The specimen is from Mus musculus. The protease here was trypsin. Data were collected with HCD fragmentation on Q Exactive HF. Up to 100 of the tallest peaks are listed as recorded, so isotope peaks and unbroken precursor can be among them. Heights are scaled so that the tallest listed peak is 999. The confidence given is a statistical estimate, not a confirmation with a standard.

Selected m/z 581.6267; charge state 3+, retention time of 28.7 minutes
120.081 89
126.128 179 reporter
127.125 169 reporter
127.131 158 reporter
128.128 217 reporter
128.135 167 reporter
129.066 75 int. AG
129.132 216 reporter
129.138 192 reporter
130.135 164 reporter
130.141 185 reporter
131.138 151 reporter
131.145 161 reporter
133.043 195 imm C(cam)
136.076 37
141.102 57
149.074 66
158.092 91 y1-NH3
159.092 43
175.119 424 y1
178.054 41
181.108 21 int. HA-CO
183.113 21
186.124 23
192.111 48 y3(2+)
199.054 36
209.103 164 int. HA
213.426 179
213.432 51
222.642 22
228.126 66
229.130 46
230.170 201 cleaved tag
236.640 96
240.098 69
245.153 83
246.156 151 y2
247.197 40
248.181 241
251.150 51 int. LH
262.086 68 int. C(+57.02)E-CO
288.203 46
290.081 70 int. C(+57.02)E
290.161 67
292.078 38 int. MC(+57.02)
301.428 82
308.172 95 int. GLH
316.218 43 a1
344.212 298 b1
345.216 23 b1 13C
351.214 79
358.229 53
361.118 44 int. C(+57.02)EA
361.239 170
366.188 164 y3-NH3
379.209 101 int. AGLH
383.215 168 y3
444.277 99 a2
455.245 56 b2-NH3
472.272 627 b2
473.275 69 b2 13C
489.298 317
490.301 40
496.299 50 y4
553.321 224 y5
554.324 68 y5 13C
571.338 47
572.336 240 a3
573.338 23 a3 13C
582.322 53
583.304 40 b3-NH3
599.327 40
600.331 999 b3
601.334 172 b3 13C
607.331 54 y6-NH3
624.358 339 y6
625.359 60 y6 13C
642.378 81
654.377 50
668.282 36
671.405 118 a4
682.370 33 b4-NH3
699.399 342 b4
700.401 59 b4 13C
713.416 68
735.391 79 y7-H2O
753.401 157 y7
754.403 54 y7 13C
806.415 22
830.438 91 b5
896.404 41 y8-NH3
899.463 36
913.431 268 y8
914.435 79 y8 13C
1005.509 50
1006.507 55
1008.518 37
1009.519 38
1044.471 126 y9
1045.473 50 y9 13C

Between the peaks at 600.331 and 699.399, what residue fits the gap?
The gap is 99.068, which matches valine (V), residue mass 99.068.

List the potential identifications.
#1 (+229.16)-NQQVMC(+57.02)EAGLHAR, 0.99

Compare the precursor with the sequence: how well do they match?
Error +1.6 ppm vs. calculated m/z 581.6258.

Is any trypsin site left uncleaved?
None.

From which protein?
WD repeat and FYVE domain-containing protein 3 (Wdfy3, Q6VNB8), residues 891 to 903.